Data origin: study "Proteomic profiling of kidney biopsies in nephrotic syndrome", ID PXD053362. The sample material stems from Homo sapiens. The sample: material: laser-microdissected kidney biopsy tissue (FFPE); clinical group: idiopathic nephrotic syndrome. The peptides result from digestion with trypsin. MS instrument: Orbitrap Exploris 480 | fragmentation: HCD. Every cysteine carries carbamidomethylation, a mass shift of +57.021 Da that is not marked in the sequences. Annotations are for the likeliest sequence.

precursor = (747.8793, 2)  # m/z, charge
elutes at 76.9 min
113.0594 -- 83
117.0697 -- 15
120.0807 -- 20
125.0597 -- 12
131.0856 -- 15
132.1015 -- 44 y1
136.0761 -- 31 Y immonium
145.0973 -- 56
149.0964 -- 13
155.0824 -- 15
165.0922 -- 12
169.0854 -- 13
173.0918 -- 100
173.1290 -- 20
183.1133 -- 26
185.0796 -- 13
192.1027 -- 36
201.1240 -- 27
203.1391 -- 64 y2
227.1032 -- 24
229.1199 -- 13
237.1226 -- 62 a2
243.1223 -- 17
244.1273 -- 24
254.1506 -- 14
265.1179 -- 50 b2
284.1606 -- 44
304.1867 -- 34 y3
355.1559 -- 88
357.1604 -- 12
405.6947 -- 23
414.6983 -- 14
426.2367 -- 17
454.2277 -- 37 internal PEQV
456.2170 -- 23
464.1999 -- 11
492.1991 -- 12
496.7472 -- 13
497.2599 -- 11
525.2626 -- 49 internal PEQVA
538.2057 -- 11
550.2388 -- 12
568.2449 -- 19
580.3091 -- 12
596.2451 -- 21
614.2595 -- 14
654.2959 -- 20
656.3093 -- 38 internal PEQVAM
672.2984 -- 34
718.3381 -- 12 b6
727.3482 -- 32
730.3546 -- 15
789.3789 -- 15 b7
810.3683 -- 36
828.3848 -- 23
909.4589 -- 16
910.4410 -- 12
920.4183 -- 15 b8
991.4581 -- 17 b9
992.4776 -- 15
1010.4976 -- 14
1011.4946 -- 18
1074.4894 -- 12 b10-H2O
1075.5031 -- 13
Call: YTPEQVAMATVTAL - almost certain
Modified residues: none
Theoretical neutral mass: 1493.7436 Da
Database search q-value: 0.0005
Peptide ends: one end was not made by the enzyme